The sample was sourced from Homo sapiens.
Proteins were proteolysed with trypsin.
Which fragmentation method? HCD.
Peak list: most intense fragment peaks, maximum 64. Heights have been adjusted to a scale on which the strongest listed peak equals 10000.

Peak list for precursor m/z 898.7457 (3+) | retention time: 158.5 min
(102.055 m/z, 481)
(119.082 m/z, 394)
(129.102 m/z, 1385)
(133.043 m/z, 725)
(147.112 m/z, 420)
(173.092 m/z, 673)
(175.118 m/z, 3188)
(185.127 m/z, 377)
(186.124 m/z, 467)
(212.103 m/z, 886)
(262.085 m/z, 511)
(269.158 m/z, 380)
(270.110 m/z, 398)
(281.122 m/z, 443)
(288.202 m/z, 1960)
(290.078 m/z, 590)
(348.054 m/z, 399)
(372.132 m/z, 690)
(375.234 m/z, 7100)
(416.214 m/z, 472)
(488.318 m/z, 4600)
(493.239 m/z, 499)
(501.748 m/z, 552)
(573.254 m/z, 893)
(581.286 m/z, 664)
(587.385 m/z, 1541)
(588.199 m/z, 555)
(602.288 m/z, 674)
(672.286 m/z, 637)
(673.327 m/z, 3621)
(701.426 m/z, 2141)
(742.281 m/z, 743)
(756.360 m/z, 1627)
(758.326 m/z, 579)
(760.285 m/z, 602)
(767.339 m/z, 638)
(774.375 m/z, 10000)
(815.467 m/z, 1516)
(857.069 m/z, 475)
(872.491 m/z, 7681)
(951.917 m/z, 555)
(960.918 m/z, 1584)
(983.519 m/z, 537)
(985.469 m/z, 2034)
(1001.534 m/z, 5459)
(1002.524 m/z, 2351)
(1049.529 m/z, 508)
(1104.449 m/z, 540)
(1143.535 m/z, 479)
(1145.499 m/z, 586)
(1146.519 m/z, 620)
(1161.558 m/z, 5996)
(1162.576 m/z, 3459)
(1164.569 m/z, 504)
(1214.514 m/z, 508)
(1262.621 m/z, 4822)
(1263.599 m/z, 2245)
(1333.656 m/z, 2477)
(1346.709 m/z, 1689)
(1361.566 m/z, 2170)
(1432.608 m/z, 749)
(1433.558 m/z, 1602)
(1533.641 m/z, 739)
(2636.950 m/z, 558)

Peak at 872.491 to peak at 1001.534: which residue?
The separation is 129.043, consistent with glutamate (E) at residue mass 129.043.

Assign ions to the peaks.
y1 = 175.118 | y2 = 288.202 | y3 = 375.234 | y4 = 488.318 | y5 = 587.385 | y6 = 701.426 | y7 = 815.467 | y8 = 872.491 | y9 = 1001.534 | y10 = 1161.558 | y10²⁺ = 581.286 | y11 = 1262.621 | y12 = 1333.656 | y17²⁺ = 960.918 | b2 = 186.124 | b4 = 416.214 | b5 = 602.288 | b6 = 673.327 | b7 = 774.375 | b9 = 985.469 | b9²⁺ = 493.239 | b10 = 1145.499 | b10²⁺ = 573.254 | b12 = 1361.566 | b13 = 1432.608 | b14 = 1533.641 | b14²⁺ = 767.339 | y9-H2O = 983.519 | y17-H2O²⁺ = 951.917 | b7-H2O = 756.360 | b11-H2O = 1214.514 | b12-H2O²⁺ = 672.286 | b14-H2O²⁺ = 758.326 | AT internal = 173.092 | PN internal = 212.103 | TC[Carbamidomethyl] internal = 262.085 | C[Carbamidomethyl]E internal = 290.078 | PNC[Carbamidomethyl] internal = 372.132 | immonium E = 102.055 | immonium C(cam) = 133.043

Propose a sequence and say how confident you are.
#1 KGETWATPNC[Carbamidomethyl]SEATC[Carbamidomethyl]EGNNVISLR	99%

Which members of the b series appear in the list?
b2, b4, b5, b6, b7, b9, b10, b12, b13 and b14.

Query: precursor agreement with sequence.
theoretical_mz=898.7464; error=-0.8 ppm.

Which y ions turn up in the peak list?
y1, y2, y3, y4, y5, y6, y7, y8, y9, y10, y11, y12 and y17.